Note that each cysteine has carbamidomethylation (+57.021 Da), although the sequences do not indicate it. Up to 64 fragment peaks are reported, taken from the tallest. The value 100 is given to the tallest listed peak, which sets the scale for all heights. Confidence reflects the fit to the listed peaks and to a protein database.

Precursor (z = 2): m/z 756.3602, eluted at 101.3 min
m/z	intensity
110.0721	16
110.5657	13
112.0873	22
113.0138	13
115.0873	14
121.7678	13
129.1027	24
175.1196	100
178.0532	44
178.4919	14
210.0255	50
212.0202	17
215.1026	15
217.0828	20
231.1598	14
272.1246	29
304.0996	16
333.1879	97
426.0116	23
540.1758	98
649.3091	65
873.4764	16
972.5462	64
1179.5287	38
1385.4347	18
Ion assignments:
175.1196  y1+
540.1758  b5+
333.1879  y3+
649.3091  y12++
972.5462  y9+
1179.5287  b11+
272.1246  b3+
112.0873  imm. R-NH3
873.4764  y8+
215.1026  b2+
Candidate peptides:
  VDGMDVLAVQEGTR with a sodium ion in place of a proton (+21.982 Da) (unlocalised) (40%)
Observed mass: 1510.706 Da

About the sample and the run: Species in the dataset: Leishmania tarentolae and Trypanosoma cruzi cruzi. Enzyme: trypsin. Instrument | Q Exactive.